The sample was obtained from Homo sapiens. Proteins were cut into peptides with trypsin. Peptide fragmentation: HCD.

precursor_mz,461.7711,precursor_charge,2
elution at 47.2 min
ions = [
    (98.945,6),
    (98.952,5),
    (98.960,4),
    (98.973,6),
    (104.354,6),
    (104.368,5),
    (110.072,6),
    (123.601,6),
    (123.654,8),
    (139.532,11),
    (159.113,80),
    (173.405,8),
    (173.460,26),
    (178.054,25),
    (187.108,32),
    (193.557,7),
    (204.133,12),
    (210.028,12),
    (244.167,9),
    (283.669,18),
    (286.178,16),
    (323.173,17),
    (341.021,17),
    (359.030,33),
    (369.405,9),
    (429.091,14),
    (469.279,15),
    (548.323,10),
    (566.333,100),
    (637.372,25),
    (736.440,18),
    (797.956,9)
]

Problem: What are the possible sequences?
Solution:
1. SVVAPPGAPK (99%)

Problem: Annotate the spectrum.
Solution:
- y6, 566.33
- a2, 159.11
- b2, 187.11
- y7, 637.37
- y6 2+, 283.67
- y8, 736.44
- internal APPG, 323.17
- b3, 286.18
- y5, 469.28
- y2, 244.17

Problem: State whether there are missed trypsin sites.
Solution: Missed cleavages: none.

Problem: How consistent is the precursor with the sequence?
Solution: Against the calculated m/z of 461.7715, the error is -0.8 ppm.

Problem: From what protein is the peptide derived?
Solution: Eukaryotic peptide chain release factor GTP-binding subunit ERF3A (GSPT1, P15170), residues 62 to 71.

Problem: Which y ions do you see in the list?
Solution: y2, y5, y6, y7 and y8.